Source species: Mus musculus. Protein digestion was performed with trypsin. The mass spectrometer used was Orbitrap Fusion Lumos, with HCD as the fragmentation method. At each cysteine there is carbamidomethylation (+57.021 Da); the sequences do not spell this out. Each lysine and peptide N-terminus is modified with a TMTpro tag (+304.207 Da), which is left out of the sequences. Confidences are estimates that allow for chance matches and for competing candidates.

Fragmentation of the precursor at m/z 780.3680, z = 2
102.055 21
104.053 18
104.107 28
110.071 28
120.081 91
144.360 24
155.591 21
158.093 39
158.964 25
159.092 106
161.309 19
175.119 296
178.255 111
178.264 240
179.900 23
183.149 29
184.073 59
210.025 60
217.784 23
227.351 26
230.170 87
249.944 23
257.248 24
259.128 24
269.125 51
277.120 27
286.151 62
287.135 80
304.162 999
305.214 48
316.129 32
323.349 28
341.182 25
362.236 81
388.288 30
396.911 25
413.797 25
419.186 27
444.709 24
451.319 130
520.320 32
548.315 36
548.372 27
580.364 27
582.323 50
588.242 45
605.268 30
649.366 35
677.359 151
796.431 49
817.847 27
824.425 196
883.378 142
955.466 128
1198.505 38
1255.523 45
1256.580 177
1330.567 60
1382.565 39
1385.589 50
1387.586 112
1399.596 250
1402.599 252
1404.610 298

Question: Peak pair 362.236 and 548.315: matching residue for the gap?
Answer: They sit 186.079 apart, and that matches tryptophan (W) (residue mass 186.079).

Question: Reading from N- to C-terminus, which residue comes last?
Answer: R, arginine.

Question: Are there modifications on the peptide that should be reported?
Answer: Yes, list deamidation on N7.

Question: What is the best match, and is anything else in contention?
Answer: GWEFMWN[Deamidated]ER [firm]

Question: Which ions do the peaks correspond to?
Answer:
102.055  E immonium
104.053  M immonium
120.081  F immonium
158.093  y1-NH3
159.092  W immonium
175.119  y1
277.120  int(EF)
286.151  y2-H2O
287.135  y2-NH3
304.162  y2
305.214  intact tag
316.129  int(WE)
362.236  b1
419.186  y3
520.320  a2
548.315  b2
588.242  y4-NH3
605.268  y4
649.366  a3
677.359  b3
796.431  a4
824.425  b4
883.378  y6
955.466  b5
1198.505  y8
1256.580  b7

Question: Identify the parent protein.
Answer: Creatine kinase S-type, mitochondrial (Ckmt2, Q6P8J7), residues 302 to 310 (shared; other genes: 1).

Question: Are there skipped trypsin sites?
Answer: None.